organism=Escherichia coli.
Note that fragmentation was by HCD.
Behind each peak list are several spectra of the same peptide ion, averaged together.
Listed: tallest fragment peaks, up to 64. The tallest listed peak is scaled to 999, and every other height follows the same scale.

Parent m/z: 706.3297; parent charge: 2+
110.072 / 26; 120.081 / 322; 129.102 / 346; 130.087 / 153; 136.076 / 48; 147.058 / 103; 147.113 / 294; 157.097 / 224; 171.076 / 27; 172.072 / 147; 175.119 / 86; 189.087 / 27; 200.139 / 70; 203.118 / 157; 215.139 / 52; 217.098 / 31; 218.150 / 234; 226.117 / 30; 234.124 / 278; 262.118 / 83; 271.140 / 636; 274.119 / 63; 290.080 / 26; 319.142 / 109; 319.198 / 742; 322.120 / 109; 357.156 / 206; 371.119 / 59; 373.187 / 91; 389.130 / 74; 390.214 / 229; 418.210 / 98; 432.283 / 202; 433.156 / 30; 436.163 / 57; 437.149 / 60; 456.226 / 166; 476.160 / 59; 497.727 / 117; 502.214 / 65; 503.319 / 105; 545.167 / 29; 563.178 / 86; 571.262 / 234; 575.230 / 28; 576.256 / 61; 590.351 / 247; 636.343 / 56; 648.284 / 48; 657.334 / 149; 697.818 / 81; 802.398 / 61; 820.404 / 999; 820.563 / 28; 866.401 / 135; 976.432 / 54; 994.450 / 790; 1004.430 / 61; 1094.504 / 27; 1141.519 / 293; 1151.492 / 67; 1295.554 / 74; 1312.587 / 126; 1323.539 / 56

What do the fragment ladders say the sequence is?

For precursor m/z 706.3297 and charge 2+: neutral mass 1410.645 Da.

y series | from C-terminus | start H2O + H+ (19.018):
y1 147.113: +128.095 = K
y2 218.150: +71.037 = A
y3 319.198: +101.048 = T
y4 432.283: +113.085 = L/I
y5 503.319: +71.036 = A
y6 590.351: +87.032 = S
y8 820.404: +230.053 = possibly D + D
y(n) 994.450: +174.046 = a gap that may be A + C, or S + S (this step gives no order)
y(n) 1141.519: +147.069 = F
y(n) 1312.587: +171.068 = a gap that may be G + N (this step gives no order)
Subtracting the last y ion from MH+: 99.07 = V

Take a proton (1.007) as the start and read the b series from the N-terminus:
b(n) 157.097: +156.090 = a gap that may be R, or G + V (this step gives no order)
b(n) 271.140: +114.043 = N
b(n) 418.210: +147.070 = F

Across the two ladders, b 157.097 to the complement of y 1312.587: 57.02 = G

What the steps support is VGNF[174.046][230.053]SALTAK; they leave the rest open. Leu and Ile weigh the same, so both are written L.

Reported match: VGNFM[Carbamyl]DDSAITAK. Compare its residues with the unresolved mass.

174.046 = M[Carbamyl] (calculated 174.046)
230.053 = DD (calculated 230.054)
Whole peptide: calculated 1410.645 Da, measured 1410.645.

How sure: 0.99
What each peak is:
120.081: imm. F
129.102: a2
130.087: y1-NH3
147.113: y1
157.097: b2
172.072: int GN
200.139: y2-H2O
215.139: int IT
218.150: y2
234.124: int NF-CO
262.118: int NF
271.140: b3
290.080: int M[Carbamyl]D
319.142: int GNF
319.198: y3
322.120: int FM[Carbamyl]
389.130: int DDSA
390.214: a4
418.210: b4
432.283: y4
436.163: int NFM[Carbamyl]
437.149: int FM[Carbamyl]D
497.727: y9++
503.319: y5
571.262: y10++
575.230: b5-NH3
590.351: y6
648.284: y12-NH3++
697.818: precursor-NH3++
802.398: y8-H2O
820.404: y8
976.432: y9-H2O
994.450: y9
1141.519: y10
1295.554: y12-NH3
1312.587: y12